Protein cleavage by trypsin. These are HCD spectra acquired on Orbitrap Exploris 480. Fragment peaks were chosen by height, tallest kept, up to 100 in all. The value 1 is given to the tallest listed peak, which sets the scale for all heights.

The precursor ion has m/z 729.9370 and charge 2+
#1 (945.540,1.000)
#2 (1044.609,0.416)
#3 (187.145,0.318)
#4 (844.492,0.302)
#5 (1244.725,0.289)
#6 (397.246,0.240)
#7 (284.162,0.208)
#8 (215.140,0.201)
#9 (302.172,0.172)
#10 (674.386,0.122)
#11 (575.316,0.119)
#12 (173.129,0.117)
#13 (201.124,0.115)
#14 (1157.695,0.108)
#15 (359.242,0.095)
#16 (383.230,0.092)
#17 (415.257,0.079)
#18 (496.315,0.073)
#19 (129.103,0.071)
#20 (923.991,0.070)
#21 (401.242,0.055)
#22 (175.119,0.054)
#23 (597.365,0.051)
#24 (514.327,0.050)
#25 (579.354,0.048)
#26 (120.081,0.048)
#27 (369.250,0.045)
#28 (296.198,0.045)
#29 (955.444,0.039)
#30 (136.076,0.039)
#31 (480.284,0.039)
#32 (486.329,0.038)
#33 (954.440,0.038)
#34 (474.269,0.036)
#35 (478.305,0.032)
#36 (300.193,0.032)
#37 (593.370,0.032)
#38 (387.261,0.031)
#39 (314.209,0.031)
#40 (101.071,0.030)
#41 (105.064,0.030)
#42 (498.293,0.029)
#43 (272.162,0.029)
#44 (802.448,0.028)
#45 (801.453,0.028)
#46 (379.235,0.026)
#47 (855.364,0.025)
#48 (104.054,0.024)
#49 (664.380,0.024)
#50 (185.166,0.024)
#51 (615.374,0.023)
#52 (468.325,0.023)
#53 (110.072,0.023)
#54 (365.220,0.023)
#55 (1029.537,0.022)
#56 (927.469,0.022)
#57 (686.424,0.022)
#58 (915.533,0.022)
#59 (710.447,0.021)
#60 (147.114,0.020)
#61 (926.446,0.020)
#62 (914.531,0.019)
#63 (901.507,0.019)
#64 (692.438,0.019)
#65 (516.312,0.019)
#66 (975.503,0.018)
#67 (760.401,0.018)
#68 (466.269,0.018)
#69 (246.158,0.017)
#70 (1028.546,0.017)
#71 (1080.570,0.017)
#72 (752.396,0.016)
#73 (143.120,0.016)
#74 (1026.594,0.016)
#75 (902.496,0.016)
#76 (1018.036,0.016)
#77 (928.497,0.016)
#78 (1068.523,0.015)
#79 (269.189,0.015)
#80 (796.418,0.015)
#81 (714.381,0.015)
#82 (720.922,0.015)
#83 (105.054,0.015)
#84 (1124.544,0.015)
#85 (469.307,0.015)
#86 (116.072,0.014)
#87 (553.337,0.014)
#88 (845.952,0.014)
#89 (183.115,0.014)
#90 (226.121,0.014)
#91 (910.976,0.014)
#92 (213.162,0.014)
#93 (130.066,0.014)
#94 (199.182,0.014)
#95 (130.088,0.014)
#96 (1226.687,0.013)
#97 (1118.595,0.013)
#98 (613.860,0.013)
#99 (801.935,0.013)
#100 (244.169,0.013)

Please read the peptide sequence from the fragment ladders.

A neutral mass of 1457.859 Da follows from the precursor at m/z 729.9370 with charge 2+.

Take water plus a proton (19.018) as the start and read the y series from the C-terminus:
y1 175.119: +156.101 = R
y2 246.158: +71.039 = A
y3 359.242: +113.084 = L/I
y4 474.269: +115.027 = D
y5 575.316: +101.047 = T
y6 674.386: +99.070 = V
y8 844.492: +170.106 = a gap consistent with A + V, or G + L/I
y9 945.540: +101.048 = T
y10 1044.609: +99.069 = V
y11 1157.695: +113.086 = L/I
y12 1244.725: +87.030 = S
Gap from the last y ion to MH+: 214.14 = a gap consistent with L/I + T

b series, reading in from the N-terminus, initial value a proton (1.007):
b2 215.140: +214.133 = a gap consistent with L/I + T
b3 302.172: +87.032 = S
b4 415.257: +113.085 = L/I
b5 514.327: +99.070 = V
b6 615.374: +101.047 = T

Result: (214.133 Da)SLVT(170.106 Da)VTDLAR, incomplete where a mass is shown. Mass does not tell L from I, so L stands for either.

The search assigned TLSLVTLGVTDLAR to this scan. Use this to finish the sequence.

TL accounts for the 214.133 gap (calc. 214.132).
LG accounts for the 170.106 gap (calc. 170.106).
Calculated mass 1457.845 Da; observed 1457.859 Da.

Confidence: near certain
Peak identities:
ion	m/z
int(LS-CO)	173.13
y1	175.12
int(LS-H2O)	183.12
int(LV-CO)	185.17
a2	187.15
int(LS)	201.12
int(LV)	213.16
b2	215.14
y2	246.16
int(TLG)	272.16
b3-H2O	284.16
int(LSL-H2O)	296.20
int(SLV)	300.19
b3	302.17
int(LSL)	314.21
y3	359.24
a4	387.26
b4-H2O	397.25
int(SLVT)	401.24
b4	415.26
y4	474.27
a5	486.33
b5-H2O	496.32
b5	514.33
y5	575.32
y11 2+	579.35
b6-H2O	597.37
y12-H2O 2+	613.86
b6	615.37
y6	674.39
b7-H2O	710.45
y7-NH3	714.38
prec-H2O 2+	720.92
y8	844.49
y9	945.54
y10-H2O	1026.59
y10	1044.61
y11	1157.70
y12	1244.73
Likely co-fragmented peptide: YYRDEQVIGM(+15.99)IDGILNAAK (3+, m/z 729.04): y1 147.11, y5 516.31, y7 686.42, y8 801.45, b6 855.36, y9 914.53, b7 954.44, y11 1118.60, b9 1124.54